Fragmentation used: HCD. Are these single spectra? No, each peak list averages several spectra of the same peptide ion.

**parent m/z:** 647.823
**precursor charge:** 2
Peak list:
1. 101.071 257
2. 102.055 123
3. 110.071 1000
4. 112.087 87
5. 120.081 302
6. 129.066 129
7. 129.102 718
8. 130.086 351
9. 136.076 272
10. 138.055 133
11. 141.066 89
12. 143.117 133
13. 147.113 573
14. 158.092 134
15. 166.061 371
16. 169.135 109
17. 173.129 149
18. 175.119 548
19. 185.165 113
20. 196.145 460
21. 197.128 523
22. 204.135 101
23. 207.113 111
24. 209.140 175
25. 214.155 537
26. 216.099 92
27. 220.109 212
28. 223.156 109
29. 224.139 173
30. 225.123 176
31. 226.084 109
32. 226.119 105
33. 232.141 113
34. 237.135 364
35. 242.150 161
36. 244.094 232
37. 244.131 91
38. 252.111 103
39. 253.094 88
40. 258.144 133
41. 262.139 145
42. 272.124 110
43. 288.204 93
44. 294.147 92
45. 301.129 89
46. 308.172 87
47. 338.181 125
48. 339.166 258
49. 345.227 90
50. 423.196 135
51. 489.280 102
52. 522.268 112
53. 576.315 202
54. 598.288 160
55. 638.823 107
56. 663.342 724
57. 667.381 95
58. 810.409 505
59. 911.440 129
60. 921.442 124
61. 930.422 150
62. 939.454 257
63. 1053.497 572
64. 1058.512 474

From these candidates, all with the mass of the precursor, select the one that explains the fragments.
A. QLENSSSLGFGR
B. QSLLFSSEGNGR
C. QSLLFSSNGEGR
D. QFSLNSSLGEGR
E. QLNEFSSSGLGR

E (QLNEFSSSGLGR). b and y ions that find a matching peak: 5 for A, 3 for B, 3 for C, 2 for D and 10 for E.

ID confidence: 0.99
Ions assigned: [(101.071, "a1"), (102.055, "imm. E"), (112.087, "imm. R-NH3"), (120.081, "imm. F"), (158.092, "y1-NH3"), (175.119, "y1"), (214.155, "a2"), (224.139, "b2-H2O"), (225.123, "b2-NH3"), (232.141, "y2"), (242.150, "b2"), (258.144, "internal SGL"), (338.181, "b3-H2O"), (339.166, "b3-NH3"), (345.227, "y3"), (489.280, "y5"), (576.315, "y6"), (638.823, "prec-H2O(2+)"), (663.342, "y7"), (810.409, "y8"), (921.442, "y9-H2O"), (939.454, "y9"), (1053.497, "y10")]